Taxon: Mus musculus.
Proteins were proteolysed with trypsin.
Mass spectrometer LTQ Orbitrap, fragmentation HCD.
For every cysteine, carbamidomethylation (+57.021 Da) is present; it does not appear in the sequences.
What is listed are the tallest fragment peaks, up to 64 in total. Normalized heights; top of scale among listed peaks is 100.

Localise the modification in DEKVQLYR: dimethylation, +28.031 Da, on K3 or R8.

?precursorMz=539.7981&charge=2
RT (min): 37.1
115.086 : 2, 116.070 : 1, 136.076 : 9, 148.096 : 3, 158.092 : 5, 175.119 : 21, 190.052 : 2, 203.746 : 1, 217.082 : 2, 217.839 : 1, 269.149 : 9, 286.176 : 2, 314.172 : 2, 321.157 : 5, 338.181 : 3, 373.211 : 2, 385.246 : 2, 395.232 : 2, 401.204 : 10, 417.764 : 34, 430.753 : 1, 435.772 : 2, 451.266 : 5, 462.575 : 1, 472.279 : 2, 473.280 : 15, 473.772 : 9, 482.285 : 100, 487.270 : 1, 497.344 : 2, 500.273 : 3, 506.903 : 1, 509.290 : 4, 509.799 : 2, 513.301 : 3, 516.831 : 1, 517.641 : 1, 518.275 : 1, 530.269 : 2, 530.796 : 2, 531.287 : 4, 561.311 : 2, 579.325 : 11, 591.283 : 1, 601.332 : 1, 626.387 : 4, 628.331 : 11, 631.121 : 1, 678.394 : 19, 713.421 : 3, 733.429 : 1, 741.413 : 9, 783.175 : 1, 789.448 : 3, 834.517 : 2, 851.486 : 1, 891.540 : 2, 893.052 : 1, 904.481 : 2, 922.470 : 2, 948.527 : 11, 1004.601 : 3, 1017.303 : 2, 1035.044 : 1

DEK[Dimethyl]VQLYR, with K3 as the site. For y1 at 175.119, b5 at 628.331 and y5 at 678.394, K3 gives a match and placement on R8 gives none.

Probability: 90%
Peaks accounted for: 136.076 -> immonium Y, 158.092 -> y1-NH3, 175.119 -> y1, 217.082 -> a2, 286.176 -> internal EK[Dimethyl], 321.157 -> y2-NH3, 338.181 -> y2, 373.211 -> a3, 385.246 -> internal EK[Dimethyl]V, 401.204 -> b3, 417.764 -> y6++, 451.266 -> y3, 472.279 -> a4, 473.280 -> y7-H2O++, 473.772 -> y7-NH3++, 482.285 -> y7++, 497.344 -> internal K[Dimethyl]VQL, 500.273 -> b4, 513.301 -> internal EK[Dimethyl]VQ, 530.796 -> precursor-H2O++, 531.287 -> precursor-NH3++, 561.311 -> y4-H2O, 579.325 -> y4, 628.331 -> b5, 678.394 -> y5, 713.421 -> a6, 741.413 -> b6, 834.517 -> y6, 904.481 -> b7